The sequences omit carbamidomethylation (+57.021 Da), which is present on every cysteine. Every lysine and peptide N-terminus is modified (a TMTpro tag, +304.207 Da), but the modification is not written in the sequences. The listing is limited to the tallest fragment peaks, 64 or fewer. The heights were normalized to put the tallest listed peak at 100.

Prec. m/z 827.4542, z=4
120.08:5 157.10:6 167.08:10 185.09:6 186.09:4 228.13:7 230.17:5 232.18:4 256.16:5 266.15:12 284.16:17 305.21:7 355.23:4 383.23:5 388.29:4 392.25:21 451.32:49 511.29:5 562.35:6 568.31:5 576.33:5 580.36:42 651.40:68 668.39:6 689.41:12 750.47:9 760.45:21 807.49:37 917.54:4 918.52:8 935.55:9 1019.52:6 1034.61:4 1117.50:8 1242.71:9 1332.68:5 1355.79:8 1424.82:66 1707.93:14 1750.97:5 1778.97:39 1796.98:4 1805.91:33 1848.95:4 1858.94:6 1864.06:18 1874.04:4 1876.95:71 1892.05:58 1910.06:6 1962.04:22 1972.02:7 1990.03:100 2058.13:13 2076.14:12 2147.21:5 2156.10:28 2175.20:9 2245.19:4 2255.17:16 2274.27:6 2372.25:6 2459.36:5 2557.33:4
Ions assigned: [(451.32, "y1"), (580.36, "y2"), (651.40, "y3"), (750.47, "y4"), (807.49, "y5"), (935.55, "y6"), (1034.61, "y7"), (392.25, "b1"), (576.33, "b3"), (689.41, "b4"), (760.45, "b5"), (1242.71, "b9"), (1355.79, "b10"), (1805.91, "b14"), (1876.95, "b15"), (1990.03, "b16"), (2372.25, "b20"), (2557.33, "b22"), (562.35, "y2-H2O"), (917.54, "y6-H2O"), (918.52, "y6-NH3"), (1424.82, "b11-H3PO4"), (1707.93, "b14-H3PO4"), (1778.97, "b15-H3PO4"), (1858.94, "b15-H2O"), (1892.05, "b16-H3PO4"), (1972.02, "b16-H2O"), (2076.14, "b18-H3PO4"), (2156.10, "b18-H2O"), (2175.20, "b19-H3PO4"), (2255.17, "b19-H2O"), (2274.27, "b20-H3PO4"), (2459.36, "b22-H3PO4"), (1848.95, "a15"), (1962.04, "a16"), (157.10, "internal GV"), (167.08, "internal PS-H2O"), (185.09, "internal PS"), (186.09, "internal QG"), (228.13, "internal VQ"), (383.23, "internal LAPT"), (511.29, "internal PSVVQ"), (568.31, "internal PSVVQG"), (305.21, "tag ion")]
Proposed sequence: SPSLAPTQRLS[Phospho]PGEALPSVVQGVAEK
Conf.: almost certain, 99%
Other contenders: none found
Mods: phosphorylation on S11
Formula: C130[13C]14H243N34[15N]4O47P
Theoretical neutral mass: 3305.7882 Da
Bonds covered: 16 of 25
Observed mass: 3305.788 Da
Order not fixed by the main ion series: P2-S3, P6-R9, S11-E14, P17-V19

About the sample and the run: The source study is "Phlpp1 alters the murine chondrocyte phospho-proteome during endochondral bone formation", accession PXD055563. Sampled organism(s): Mus musculus. Peptides were generated by digestion with trypsin. For these measurements the instrument was Orbitrap Fusion Lumos.